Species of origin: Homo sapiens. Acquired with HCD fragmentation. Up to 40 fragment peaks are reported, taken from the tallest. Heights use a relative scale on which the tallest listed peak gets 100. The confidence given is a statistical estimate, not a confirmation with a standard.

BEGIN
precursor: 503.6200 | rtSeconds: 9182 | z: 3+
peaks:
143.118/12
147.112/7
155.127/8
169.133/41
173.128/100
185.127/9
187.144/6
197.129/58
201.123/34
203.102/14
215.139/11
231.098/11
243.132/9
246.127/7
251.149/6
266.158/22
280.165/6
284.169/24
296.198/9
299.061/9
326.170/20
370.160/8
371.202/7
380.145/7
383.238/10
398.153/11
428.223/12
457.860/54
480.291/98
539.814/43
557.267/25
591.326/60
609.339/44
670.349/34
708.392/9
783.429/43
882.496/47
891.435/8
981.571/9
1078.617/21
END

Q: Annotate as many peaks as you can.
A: 147.112 -> y1 | 371.202 -> y3 | 428.223 -> y4 | 557.267 -> y5 | 670.349 -> y6 | 783.429 -> y7 | 882.496 -> y8 | 981.571 -> y9 | 1078.617 -> y10 | 539.814 -> y10++ | 201.123 -> b2 | 708.392 -> b7-H2O | 173.128 -> a2 | 169.133 -> internal PV-CO | 187.144 -> internal LT-CO | 197.129 -> internal PV | 203.102 -> internal TE-CO | 215.139 -> internal LT | 231.098 -> internal TE | 243.132 -> internal LE | 296.198 -> internal PVV | 326.170 -> internal EPV

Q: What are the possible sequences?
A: SLTEPVVILEGHSK - 90%

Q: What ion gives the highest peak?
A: Ion a2 is the peak at m/z 173.128: the first 2 residues (SL), charge 1+, minus CO.

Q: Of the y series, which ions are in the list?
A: y1, y3, y4, y5, y6, y7, y8, y9 and y10.